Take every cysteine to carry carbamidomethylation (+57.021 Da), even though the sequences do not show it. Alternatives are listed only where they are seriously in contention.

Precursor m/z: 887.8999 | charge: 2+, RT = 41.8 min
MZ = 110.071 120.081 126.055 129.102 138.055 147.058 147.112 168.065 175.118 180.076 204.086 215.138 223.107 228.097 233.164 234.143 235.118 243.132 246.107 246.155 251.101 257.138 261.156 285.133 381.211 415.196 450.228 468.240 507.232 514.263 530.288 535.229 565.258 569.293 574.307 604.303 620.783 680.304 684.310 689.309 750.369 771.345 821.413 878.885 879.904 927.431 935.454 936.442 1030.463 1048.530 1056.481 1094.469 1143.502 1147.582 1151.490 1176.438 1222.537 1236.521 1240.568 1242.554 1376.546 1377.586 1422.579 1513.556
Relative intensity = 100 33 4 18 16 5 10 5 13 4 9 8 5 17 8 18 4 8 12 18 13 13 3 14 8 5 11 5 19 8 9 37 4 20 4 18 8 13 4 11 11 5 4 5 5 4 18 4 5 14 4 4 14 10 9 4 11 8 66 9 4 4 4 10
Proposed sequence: SYFHPSEGVSDTSFSK
Match confidence: 0.99
Calculated mass: 1773.7846 Da
Cleavages seen: 13 of 15
Protein match: Equatorin (EQTN, Q9NQ60)
Neutral mass: 1773.785 Da
Fragment ions:
m/z 110.07: H immonium
m/z 120.08: F immonium
m/z 129.10: y1-H2O
m/z 147.11: y1
m/z 223.11: a2
m/z 234.14: y2
m/z 235.12: int HP
m/z 251.10: b2
m/z 257.14: int FH-CO
m/z 285.13: int FH
m/z 381.21: y3
m/z 450.23: y4-H2O
m/z 468.24: y4
m/z 507.23: a4
m/z 535.23: b4
m/z 569.29: y5
m/z 620.78: y12++
m/z 680.30: y13-H2O++
m/z 684.31: y6
m/z 689.31: y13++
m/z 771.35: y7
m/z 878.89: prec-H2O++
m/z 927.43: y9
m/z 1056.48: y10
m/z 1143.50: y11
m/z 1222.54: y12-H2O
m/z 1240.57: y12
m/z 1376.55: b13-H2O

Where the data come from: The sample derives from Homo sapiens. Sample conditions: material: ejaculated spermatozoa. Precursors were fragmented using HCD.